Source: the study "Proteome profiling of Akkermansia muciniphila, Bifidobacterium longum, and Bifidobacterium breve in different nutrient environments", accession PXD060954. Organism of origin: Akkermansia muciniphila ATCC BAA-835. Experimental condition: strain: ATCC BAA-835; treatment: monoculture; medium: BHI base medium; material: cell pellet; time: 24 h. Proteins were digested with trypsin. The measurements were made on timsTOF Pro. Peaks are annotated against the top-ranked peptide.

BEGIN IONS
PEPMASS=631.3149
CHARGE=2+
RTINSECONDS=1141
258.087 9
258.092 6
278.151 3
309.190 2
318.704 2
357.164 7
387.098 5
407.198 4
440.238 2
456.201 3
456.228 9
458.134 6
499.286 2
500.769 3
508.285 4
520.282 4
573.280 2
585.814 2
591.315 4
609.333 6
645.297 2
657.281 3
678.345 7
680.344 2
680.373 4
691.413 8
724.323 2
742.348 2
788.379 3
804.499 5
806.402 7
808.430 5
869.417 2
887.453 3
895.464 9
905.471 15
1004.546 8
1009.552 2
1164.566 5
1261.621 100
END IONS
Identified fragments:
y2 278.151
y3 407.198
y4 520.282
y5 591.315
y6 678.345
y7 806.402
y8 905.471
y9 1004.546
y10 1164.566
b2 258.092
b3 357.164
b4 456.228
b7 742.348
y8-H2O 887.453
precursor 1261.621
Sequence: PC[Carbamidomethyl]VVQSAIEMK
Chance of being right: 99%
Molecular formula: C53H92N14O17S2
Calculated mass: 1260.6206 Da
Error: -4.3 ppm
Cleavages seen: 9 of 10
Species: Akkermansia muciniphila